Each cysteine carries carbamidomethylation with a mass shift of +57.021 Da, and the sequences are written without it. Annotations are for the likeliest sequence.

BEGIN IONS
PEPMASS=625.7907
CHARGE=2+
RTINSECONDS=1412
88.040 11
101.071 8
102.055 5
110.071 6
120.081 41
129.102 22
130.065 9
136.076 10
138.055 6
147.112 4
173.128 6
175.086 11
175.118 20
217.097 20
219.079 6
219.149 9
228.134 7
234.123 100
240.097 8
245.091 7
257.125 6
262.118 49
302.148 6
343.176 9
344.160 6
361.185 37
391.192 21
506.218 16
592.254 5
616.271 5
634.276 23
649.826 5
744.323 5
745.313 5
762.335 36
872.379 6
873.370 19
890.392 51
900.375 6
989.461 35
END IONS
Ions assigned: imm(D) 88.040, imm(Q) 101.071, imm(E) 102.055, imm(F) 120.081, y1 175.118, internal VQ 228.134, a2 234.123, b2-NH3 245.091, internal QQ 257.125, b2 262.118, b3-H2O 343.176, b3-NH3 344.160, b3 361.185, y3 391.192, y4 506.218, y5-H2O 616.271, y5 634.276, y6-H2O 744.323, y6-NH3 745.313, y6 762.335, y7-H2O 872.379, y7-NH3 873.370, y7 890.392, y8 989.461
Candidate peptides:
1. NFVQQQDSER: 0.99
Chemical formula: C51H79N17O20 | Matched intensity: 79% | Backbone bonds with an ion: 7 of 9 | Protein: Indoleamine 2,3-dioxygenase 1 (ido1, A0A671VJC2)

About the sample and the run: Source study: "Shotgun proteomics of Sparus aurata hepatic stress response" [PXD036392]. Organism: Sparus aurata. Digestion enzyme: trypsin. MS/MS acquired on Q Exactive.